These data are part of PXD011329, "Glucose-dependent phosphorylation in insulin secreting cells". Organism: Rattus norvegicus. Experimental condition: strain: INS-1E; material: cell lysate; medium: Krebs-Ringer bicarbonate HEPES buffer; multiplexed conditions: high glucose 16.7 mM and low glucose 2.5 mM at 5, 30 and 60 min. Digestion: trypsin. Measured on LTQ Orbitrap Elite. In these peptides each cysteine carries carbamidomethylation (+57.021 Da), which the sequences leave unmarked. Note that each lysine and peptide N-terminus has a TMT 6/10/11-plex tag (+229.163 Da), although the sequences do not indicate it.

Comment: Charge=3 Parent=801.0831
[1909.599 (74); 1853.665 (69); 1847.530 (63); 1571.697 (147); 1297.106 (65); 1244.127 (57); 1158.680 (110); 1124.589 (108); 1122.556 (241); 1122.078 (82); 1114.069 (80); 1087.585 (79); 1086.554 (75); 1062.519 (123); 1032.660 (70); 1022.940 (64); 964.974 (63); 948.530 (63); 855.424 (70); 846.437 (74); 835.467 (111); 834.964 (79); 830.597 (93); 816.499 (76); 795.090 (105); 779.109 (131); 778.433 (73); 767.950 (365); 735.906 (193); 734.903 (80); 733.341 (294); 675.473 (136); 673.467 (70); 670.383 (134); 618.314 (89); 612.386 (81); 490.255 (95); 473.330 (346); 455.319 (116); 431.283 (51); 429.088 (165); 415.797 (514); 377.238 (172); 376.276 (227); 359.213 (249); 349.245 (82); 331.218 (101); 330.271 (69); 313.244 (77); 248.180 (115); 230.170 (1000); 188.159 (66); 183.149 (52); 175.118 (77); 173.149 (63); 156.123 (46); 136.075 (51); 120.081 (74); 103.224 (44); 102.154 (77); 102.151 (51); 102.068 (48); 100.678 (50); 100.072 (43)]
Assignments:
| m/z | ion |
|---|---|
| 376.28 | y1 |
| 473.33 | y2 |
| 830.60 | y3 |
| 415.80 | y3^2+ |
| 1032.66 | y5 |
| 670.38 | y7^2+ |
| 734.90 | y8^2+ |
| 834.96 | y10^2+ |
| 359.21 | b1 |
| 490.26 | b2 |
| 618.31 | b3 |
| 733.34 | b4 |
| 846.44 | b5 |
| 1062.52 | b7 |
| 964.97 | b12^2+ |
| 455.32 | y2-18 |
| 331.22 | a1 |
| 795.09 | p-18^3+ |
| 120.08 | imm. F |
| 230.17 | whole tag |
| 835.47 | y10^2+ M+1 |
Assignment: EMQDLSEFCSDKPK [99%]
Calculated mass: 2400.2274 Da | Precursor mass error: +0.0 ppm | Intensity explained: 50% | Bonds covered: 11 of 13 | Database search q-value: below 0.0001 | Taxon: Rattus norvegicus | Neutral mass: 2400.227 Da